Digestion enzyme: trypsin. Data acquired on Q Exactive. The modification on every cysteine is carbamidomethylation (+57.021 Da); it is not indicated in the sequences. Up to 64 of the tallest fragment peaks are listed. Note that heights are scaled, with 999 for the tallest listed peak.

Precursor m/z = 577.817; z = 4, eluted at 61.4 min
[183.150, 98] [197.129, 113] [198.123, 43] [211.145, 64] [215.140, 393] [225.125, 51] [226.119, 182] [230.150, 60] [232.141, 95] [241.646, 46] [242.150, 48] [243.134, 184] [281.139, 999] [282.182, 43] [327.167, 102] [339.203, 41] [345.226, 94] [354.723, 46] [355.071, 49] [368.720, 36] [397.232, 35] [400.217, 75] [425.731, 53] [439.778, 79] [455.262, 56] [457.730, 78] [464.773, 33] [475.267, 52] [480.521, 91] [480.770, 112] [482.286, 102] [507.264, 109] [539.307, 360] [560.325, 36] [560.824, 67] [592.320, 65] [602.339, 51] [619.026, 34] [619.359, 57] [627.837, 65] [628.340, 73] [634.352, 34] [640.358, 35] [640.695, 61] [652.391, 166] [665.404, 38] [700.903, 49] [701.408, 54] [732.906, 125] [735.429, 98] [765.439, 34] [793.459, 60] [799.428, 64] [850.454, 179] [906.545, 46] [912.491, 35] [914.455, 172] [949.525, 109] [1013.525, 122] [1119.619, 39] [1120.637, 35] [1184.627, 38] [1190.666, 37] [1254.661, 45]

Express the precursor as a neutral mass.
It is 2307.239 Da, since (m/z − 1.00728) × 4 gives that value.

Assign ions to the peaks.
232.14 (y2 +GR); 345.23 (y3 +L); 482.29 (y4 +H); 241.65 (y4²⁺); 539.31 (y5 +G); 652.39 (y6 +L); 799.43 (y7 +M[+15.9949]); 400.22 (y7²⁺); 914.46 (y8 +D); 457.73 (y8²⁺); 1013.53 (y9 +V); 507.26 (y9²⁺); 592.32 (y11²⁺ +GI); 1254.66 (y12 +A); 627.84 (y12²⁺); 732.91 (y14²⁺ +PL); 640.36 (y18³⁺); 480.52 (y18⁴⁺); 243.13 (b2 +EL); 735.43 (y7-CH4SO); 850.45 (y8-CH4SO); 425.73 (y8-CH4SO²⁺); 949.53 (y9-CH4SO); 475.27 (y9-CH4SO²⁺); 1190.67 (y12-CH4SO); 700.90 (y14-CH4SO²⁺); 225.13 (b2-H2O); 215.14 (a2); 242.15 (int. LAG); 282.18 (int. PLA); 327.17 (int. PQT); 339.20 (int. PLAG); 455.26 (int. PQTK); 665.40 (int. PQTKPL); 480.77 (y18⁴⁺ M+1); 628.34 (y12²⁺ M+1); 640.70 (y18³⁺ M+1); 701.41 (y14-CH4SO²⁺ M+1)

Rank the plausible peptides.
ELFPQTKPLAGIVDM[+15.9949]LGHLGR [0.99]